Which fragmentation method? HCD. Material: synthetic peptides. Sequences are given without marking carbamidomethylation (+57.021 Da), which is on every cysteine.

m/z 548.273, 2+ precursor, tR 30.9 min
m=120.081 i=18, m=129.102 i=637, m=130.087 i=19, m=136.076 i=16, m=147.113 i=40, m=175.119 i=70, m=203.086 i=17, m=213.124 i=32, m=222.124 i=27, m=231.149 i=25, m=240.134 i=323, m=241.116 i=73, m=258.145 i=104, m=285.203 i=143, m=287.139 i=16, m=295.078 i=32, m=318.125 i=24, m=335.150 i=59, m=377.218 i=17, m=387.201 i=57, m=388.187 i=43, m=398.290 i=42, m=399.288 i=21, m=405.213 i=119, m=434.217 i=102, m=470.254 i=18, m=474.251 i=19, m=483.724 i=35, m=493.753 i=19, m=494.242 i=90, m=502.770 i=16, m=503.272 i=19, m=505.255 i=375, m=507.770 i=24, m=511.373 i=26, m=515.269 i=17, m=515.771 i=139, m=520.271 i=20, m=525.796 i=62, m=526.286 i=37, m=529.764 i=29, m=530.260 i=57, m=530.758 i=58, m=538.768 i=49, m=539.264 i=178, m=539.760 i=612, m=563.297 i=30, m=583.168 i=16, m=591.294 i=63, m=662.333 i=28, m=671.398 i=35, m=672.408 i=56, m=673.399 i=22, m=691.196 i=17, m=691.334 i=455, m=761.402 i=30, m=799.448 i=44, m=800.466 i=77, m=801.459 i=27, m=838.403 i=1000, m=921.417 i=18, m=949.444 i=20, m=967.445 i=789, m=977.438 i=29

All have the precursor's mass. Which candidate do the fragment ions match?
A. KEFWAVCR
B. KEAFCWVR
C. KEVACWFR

Answer: A, KEFWAVCR. b and y ions with a match: 12 for A, 5 for B and 5 for C.

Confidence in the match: 99%
Explained peaks: 175.119 -> y1, 335.150 -> y2, 434.217 -> y3, 505.255 -> y4, 691.334 -> y5, 838.403 -> y6, 967.445 -> y7, 258.145 -> b2, 405.213 -> b3, 591.294 -> b4, 662.333 -> b5, 761.402 -> b6, 318.125 -> y2-NH3, 240.134 -> b2-H2O, 241.116 -> b2-NH3, 387.201 -> b3-H2O, 388.187 -> b3-NH3, 377.218 -> a3, 563.297 -> a4, 539.264 -> p-H2O++, 539.760 -> p-NH3++, 120.081 -> Imm-F